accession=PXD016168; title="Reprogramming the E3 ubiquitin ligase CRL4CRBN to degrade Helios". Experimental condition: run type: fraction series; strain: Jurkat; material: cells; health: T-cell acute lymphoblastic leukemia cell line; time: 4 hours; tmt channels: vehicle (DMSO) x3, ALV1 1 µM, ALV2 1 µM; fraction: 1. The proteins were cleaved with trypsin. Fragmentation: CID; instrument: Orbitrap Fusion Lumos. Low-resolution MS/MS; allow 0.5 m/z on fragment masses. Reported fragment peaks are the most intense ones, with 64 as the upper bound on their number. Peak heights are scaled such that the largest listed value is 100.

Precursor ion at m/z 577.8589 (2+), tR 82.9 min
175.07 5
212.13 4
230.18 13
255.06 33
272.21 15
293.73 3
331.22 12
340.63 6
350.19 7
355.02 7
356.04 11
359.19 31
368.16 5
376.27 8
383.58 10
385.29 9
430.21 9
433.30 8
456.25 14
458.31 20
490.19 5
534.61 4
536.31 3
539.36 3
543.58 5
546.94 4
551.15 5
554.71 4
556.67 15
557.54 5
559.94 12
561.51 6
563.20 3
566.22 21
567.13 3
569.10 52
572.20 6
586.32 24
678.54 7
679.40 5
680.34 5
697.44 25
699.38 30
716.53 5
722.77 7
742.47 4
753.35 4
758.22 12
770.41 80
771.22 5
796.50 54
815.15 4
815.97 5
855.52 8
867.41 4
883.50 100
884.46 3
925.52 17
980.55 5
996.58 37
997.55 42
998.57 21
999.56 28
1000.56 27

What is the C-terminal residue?
Residue: arginine (R).

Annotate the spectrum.
y1 175.07
y2 272.21
a1 331.22
b1 359.19
y3-17 368.16
y3 385.29
a2 430.21
y4 456.25
b2 458.31
precursor-18(2+) 569.10
b3 586.32
y6-17 680.34
y6 697.44
b4 699.38
a5 742.47
b5-17 753.35
b5 770.41
b5 13C 771.22
y7 796.50
a6 855.52
b6 883.50
b6 13C 884.46
b7 980.55

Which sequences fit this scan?
1. [+229.1629]-EVQLALPR [99%]